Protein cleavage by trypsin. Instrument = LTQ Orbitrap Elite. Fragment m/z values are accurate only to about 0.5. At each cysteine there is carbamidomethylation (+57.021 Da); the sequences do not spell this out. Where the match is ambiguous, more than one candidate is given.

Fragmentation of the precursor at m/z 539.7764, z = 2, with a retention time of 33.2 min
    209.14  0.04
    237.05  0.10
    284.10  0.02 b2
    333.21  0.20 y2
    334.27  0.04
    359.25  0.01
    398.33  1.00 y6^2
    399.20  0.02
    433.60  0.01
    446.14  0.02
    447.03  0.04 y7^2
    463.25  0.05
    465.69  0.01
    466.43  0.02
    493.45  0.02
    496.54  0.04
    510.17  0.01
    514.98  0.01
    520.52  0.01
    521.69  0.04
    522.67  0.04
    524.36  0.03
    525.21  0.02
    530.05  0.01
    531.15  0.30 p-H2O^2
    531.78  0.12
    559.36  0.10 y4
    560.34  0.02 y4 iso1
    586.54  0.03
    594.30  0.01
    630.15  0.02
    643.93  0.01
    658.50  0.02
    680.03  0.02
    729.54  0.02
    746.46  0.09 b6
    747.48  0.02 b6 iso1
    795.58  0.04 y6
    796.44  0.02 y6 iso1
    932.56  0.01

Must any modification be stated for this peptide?
No reportable modification.

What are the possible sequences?
WPHVPEWK
Confidence in the match: almost certain, 99%